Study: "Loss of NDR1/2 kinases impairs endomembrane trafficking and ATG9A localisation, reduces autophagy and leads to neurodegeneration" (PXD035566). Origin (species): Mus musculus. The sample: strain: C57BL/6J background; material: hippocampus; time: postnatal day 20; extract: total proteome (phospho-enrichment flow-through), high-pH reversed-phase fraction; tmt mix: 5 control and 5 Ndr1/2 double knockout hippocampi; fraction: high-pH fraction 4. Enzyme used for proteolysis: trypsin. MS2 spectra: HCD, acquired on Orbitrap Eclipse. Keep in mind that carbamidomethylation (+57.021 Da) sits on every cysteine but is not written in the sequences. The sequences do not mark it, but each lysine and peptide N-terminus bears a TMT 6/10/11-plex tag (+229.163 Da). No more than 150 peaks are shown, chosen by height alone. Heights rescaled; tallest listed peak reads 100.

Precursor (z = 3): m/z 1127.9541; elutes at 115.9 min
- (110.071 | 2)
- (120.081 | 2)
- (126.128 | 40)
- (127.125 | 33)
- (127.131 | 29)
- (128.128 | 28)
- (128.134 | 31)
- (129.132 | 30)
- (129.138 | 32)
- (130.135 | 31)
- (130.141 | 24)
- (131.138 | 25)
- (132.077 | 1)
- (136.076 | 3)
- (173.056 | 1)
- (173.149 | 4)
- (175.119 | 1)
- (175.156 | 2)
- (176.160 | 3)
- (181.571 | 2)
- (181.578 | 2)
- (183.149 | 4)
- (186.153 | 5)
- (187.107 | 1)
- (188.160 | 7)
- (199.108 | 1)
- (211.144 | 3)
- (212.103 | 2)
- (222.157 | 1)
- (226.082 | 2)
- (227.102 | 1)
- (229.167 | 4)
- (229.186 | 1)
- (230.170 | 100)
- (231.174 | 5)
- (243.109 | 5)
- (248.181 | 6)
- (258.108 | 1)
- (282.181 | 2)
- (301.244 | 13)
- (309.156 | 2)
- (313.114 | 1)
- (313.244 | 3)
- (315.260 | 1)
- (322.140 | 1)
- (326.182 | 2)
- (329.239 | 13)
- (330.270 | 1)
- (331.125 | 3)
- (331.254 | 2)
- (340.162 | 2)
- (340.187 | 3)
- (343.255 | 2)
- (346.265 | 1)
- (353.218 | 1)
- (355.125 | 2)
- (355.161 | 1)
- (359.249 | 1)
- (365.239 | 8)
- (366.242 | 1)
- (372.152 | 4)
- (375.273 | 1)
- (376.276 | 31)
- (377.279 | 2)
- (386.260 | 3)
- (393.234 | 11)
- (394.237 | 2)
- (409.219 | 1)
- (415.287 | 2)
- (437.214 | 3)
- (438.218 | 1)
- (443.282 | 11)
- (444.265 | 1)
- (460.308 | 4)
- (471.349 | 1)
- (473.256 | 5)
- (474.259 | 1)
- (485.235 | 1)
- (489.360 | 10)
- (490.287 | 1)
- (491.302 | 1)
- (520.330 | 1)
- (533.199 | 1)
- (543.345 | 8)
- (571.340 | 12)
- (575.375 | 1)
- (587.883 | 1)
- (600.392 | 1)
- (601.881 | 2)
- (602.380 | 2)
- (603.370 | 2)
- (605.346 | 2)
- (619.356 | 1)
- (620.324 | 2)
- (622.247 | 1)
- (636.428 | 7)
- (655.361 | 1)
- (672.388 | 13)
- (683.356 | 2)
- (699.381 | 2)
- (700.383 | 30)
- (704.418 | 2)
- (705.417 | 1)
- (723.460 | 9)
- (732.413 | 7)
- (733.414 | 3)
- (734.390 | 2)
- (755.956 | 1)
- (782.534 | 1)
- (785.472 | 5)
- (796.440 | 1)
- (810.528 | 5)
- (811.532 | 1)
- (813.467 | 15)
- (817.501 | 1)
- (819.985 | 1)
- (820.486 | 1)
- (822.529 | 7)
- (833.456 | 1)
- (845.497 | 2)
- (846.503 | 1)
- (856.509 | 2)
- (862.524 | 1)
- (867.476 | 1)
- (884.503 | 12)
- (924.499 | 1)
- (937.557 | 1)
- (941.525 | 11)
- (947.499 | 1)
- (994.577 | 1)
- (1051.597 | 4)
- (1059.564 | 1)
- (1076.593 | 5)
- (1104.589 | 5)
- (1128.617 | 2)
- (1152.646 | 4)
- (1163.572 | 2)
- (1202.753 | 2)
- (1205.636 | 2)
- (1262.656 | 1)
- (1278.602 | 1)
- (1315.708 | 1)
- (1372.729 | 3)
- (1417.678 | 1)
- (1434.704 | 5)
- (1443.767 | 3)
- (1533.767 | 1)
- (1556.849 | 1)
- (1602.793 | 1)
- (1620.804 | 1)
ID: YPLEIKPPNQPLAAIDSENVENDK (0.99)
PTMs: only the fixed ones | Monoisotopic mass: 3380.8436 Da | Precursor error: -0.9 ppm | Share of listed intensity explained: 58% | Bond coverage: 17 of 23 | Species: Mus musculus | Residues whose order the peaks leave open: P7-N9, P11-L12, A13-I15, S17-E18
Assignments: 126.128 tag reporter, 127.125 tag reporter, 127.131 tag reporter, 128.128 tag reporter, 128.134 tag reporter, 129.132 tag reporter, 129.138 tag reporter, 130.135 tag reporter, 130.141 tag reporter, 131.138 tag reporter, 136.076 immonium Y, 230.170 intact tag, 231.174 intact tag 13C, 359.249 y1-NH3, 365.239 a1, 366.242 a1 13C, 376.276 y1, 377.279 y1 13C, 393.234 b1, 394.237 b1 13C, 490.287 b2, 491.302 y2, 575.375 a3, 601.881 b6++, 602.380 b6++ 13C, 603.370 b3, 605.346 y3, 704.418 a4, 705.417 a4 13C, 732.413 b4, 733.414 b4 13C, 734.390 y4, 755.956 b9++, 817.501 a5, 819.985 b10++, 820.486 b10++ 13C, 833.456 y5, 845.497 b5, 846.503 b5 13C, 947.499 y6, 1163.572 y8, 1202.753 b6, 1278.602 y9, 1533.767 y12
Apparently also in the isolation window: VNQELAGYTGGDVSFIK (2+), giving 443.282 b2, 489.360 y2, 571.340 b3, 636.428 y3, 700.383 b4, 723.460 y4, 813.467 b5, 822.529 y5, 884.503 b6, 937.557 y6, 941.525 b7, 994.577 y7, 1051.597 y8, 1104.589 b8, 1152.646 y9, 1205.636 b9, 1262.656 b10, 1315.708 y10, 1372.729 y11, 1434.704 b12, 1443.767 y12, 1556.849 y13, 1620.804 b14